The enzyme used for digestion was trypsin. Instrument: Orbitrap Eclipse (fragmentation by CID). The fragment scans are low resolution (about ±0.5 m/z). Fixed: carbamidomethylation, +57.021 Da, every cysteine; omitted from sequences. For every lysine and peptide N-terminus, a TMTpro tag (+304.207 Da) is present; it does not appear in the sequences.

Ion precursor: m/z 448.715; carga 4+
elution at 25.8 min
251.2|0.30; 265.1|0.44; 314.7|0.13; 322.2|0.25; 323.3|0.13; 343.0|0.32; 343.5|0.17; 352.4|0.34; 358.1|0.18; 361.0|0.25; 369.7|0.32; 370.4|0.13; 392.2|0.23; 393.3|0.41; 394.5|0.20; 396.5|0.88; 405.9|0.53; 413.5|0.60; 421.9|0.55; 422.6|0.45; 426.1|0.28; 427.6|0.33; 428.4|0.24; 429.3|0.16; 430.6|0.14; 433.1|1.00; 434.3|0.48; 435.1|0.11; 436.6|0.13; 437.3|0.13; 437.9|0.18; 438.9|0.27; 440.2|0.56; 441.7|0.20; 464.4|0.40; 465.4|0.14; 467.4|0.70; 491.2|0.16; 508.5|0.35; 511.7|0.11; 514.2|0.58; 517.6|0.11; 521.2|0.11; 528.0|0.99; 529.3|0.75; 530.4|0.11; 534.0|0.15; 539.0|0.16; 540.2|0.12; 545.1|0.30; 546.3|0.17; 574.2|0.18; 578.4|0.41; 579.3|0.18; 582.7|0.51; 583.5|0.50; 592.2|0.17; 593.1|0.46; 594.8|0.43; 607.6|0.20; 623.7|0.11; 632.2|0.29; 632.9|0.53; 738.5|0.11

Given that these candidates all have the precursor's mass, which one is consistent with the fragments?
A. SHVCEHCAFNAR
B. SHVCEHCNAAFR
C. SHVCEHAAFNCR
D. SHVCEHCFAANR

Answer: B

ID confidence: firm, 99%
Assigned peaks: 322.2 = y2, 393.3 = y3, 464.4 = y4, 578.4 = y5, 738.5 = y6, 369.7 = y6++, 582.7 = y9++, 392.2 = b1, 529.3 = b2, 314.7 = b3++, 528.0 = b6++, 465.4 = y4 13C, 530.4 = b2 13C, 579.3 = y5 13C